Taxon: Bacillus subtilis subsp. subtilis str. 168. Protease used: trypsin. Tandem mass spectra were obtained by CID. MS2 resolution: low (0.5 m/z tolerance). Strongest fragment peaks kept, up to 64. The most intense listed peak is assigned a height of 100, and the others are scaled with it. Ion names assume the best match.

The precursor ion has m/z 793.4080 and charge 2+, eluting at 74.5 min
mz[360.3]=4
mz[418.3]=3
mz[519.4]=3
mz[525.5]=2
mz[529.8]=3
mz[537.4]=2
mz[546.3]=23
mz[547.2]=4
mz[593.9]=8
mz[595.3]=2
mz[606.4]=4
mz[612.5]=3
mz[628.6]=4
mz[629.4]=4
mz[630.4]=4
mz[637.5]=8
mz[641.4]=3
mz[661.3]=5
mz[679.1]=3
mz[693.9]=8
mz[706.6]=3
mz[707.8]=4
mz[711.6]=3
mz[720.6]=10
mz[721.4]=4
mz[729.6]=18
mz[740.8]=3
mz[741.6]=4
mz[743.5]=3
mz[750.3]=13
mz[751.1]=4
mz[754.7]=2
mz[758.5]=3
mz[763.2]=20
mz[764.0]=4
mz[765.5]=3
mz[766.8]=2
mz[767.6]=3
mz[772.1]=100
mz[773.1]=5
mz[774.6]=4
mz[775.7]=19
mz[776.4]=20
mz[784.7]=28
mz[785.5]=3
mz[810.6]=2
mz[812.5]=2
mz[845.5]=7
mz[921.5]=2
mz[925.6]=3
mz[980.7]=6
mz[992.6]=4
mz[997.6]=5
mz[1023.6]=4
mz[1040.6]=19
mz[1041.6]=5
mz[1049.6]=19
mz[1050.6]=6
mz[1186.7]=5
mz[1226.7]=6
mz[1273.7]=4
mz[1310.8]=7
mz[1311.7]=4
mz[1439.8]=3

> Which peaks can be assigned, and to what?
360.3 y3; 546.3 y5; 661.3 y6; 845.5 y8; 992.6 y9; 1049.6 y10; 525.5 y10(2+); 1186.7 y11; 593.9 y11(2+); 1273.7 y12; 637.5 y12(2+); 693.9 y13(2+); 743.5 y14(2+); 537.4 b5; 812.5 b8; 925.6 b9; 1040.6 b10; 1226.7 b12; 1439.8 b14; 720.6 b14(2+); 519.4 b5-H2O; 784.7 prec-H2O(2+); 547.2 y5 isotope; 1041.6 b10 isotope; 1050.6 y10 isotope

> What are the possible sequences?
[+43.0058]-GVLSHGFALDGEGRK
P(correct): 85%
Next best: another sequence or form, probability 15%

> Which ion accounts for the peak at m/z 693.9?
The peak at m/z 693.9 is assigned to y13(2+), which represents the last 13 residues (LSHGFALDGEGRK), charge 2+.

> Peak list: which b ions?
b5, b8, b9, b10, b12 and b14.

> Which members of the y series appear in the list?
y3, y5, y6, y8, y9, y10, y11, y12, y13 and y14.

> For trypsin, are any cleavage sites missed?
The count is 1, after R14.